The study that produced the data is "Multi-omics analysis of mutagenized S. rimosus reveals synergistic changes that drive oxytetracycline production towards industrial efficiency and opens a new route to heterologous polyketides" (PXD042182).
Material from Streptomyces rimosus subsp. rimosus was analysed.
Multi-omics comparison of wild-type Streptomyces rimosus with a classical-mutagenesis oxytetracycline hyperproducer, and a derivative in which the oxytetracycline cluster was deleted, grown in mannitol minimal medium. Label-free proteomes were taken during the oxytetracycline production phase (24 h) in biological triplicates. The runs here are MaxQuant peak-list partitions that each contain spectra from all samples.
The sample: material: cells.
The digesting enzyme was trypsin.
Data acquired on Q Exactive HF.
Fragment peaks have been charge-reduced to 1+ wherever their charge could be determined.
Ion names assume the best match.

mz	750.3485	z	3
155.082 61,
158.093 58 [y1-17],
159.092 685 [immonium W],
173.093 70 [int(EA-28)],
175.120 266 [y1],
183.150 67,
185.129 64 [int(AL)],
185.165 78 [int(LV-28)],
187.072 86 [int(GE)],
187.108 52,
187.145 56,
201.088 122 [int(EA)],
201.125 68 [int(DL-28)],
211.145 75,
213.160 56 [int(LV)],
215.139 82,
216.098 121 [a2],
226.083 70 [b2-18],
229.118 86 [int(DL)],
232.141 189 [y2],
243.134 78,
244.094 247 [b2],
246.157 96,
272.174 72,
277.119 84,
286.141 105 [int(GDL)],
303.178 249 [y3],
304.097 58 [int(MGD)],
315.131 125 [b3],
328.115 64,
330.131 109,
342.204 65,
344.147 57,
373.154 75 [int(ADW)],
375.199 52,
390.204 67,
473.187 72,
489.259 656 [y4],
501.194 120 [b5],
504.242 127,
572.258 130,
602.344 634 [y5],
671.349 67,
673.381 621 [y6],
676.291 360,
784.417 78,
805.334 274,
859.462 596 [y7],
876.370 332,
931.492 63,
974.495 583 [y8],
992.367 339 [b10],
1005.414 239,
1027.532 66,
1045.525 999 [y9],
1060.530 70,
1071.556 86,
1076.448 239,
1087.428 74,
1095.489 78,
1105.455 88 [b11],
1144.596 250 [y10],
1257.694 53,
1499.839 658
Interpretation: NEAGESTMGDLVADWALWAGR
Assignment confidence: very high
Molecular formula: C97H145N27O33S
Bonds covered: 14 of 20
Protein: Endonuclease YhcR (yhcR2, A0ABY3ZAI3)
Residues: 396-416
Precursor neutral mass: 2248.024 Da
Order taken from the database: N1-E2, G4-E5, S6-D10